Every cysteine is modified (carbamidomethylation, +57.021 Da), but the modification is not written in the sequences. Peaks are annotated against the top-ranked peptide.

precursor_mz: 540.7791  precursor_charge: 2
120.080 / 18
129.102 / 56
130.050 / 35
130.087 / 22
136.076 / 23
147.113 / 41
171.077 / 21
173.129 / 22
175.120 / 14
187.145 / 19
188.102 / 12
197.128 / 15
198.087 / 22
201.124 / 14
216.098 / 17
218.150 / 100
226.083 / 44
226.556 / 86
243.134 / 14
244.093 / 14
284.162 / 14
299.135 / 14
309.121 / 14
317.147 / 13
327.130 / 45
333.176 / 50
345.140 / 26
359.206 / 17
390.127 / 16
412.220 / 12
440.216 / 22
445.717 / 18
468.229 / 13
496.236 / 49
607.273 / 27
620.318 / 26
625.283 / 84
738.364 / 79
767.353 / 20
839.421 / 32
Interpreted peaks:
120.08	imm(F)
173.13	a2
175.12	y1
201.12	b2
359.21	y3
620.32	y5
767.35	y6
Sequences that fit:
- VTLM[+15.9949]NFPSR (confidence 0.90)
Chemical formula: C47H77N13O14S; Monoisotopic mass: 1079.5434 Da; Error: +0.3 ppm; Bond coverage: 5 of 8; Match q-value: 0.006; Neutral mass: 1079.544 Da; Stretches of unproven order: V1-T2, N5-F6, P7-S8

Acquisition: The sample analysed here came from Fomitopsis pinicola. Digestion was done with trypsin. Run on Orbitrap Exploris 480.